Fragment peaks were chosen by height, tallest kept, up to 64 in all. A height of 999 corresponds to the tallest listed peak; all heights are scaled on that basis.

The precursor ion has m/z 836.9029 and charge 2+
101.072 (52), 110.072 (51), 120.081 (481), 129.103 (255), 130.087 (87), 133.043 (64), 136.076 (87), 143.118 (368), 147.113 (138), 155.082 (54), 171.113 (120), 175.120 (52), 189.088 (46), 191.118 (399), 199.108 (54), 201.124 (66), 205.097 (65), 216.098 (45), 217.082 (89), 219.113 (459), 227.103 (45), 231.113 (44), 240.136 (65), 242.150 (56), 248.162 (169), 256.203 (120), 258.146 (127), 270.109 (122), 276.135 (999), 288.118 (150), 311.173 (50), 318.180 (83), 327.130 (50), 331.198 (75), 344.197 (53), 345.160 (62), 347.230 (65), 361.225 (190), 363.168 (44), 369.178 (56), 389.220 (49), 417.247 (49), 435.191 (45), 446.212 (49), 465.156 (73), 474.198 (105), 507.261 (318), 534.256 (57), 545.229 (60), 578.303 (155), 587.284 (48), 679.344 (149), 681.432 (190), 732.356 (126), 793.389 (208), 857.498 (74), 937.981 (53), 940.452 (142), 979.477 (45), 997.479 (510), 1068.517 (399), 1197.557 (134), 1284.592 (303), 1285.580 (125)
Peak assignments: 147.113 [y1]; 248.162 [y2]; 347.230 [y3]; 507.261 [y4]; 578.303 [y5]; 679.344 [y6]; 793.389 [y7]; 940.452 [y8]; 997.479 [y9]; 1068.517 [y10]; 1197.557 [y11]; 1284.592 [y12]; 219.113 [b2]; 276.135 [b3]; 389.220 [b4]; 129.103 [y1-H2O]; 130.087 [y1-NH3]; 979.477 [y9-H2O]; 587.284 [b6-H2O]; 191.118 [a2]; 361.225 [a4]; 143.118 [int. GL-CO]; 171.113 [int. GL]; 189.088 [int. SE-CO]; 201.124 [int. LS]; 205.097 [int. FG]; 216.098 [int. NT]; 217.082 [int. SE]; 240.136 [int. GLS-H2O]; 258.146 [int. GLS]; 270.109 [int. SEA-H2O]; 288.118 [int. SEA]; 318.180 [int. FGL]; 345.160 [int. FNT-H2O]; 363.168 [int. FNT]; 120.081 [immonium F]; 133.043 [immonium C(cam)]
Proposed peptide: AFGLSEAGFNTAC(cam)VTK - firm, 99%
Modifications: carbamidomethylation on C13; Monoisotopic mass: 1671.7927 Da; Organism: Homo sapiens

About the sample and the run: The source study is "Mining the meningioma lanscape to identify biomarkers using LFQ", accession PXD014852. Sampled organism(s): Homo sapiens. Recorded for this sample: material: brain tumor tissue; clinical group: meningioma. Proteins were proteolysed with trypsin. MS instrument: Q Exactive | fragmentation: HCD.